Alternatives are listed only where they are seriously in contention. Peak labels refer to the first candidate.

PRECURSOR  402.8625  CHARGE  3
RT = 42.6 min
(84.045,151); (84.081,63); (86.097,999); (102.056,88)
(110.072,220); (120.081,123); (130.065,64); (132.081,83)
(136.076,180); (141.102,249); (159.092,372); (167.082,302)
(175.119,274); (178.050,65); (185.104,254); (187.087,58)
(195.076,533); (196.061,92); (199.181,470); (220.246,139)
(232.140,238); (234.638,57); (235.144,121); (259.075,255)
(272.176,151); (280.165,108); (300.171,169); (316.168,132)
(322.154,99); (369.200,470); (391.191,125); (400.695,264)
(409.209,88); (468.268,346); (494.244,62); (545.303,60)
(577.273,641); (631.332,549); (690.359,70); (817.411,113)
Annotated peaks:
imm(E-H2O): 84.05
imm(L/I): 86.10
a1: 102.06
imm(H): 110.07
imm(Y): 136.08
imm(W): 159.09
y1: 175.12
y3²⁺: 185.10
y2: 232.14
y4²⁺: 234.64
b2-H2O: 259.08
LW-CO internal: 272.18
LW internal: 300.17
y5²⁺: 316.17
y3: 369.20
y6-NH3²⁺: 400.70
y6²⁺: 409.21
y4: 468.27
y5: 631.33
y6: 817.41
Shortlist:
  EM[Oxidation]LWYVHGR 0.99
Formula: C55H79N15O14S; Theoretical neutral mass: 1205.5652 Da; Error: +0.4 ppm; Share of listed intensity explained: 60%; Backbone bonds with an ion: 6 of 8; Protein match: GH08048p (Dmel\CG1774, Q9V9W4); Residues: 435-443; Taxon: Drosophila melanogaster

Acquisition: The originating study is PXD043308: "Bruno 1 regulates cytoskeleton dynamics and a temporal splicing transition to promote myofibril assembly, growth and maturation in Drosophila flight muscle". The sample material stems from Drosophila melanogaster. Conditions of this sample: material: flight muscle. The digestion used trypsin. Fragmentation was carried out by HCD, with Q Exactive HF as the instrument.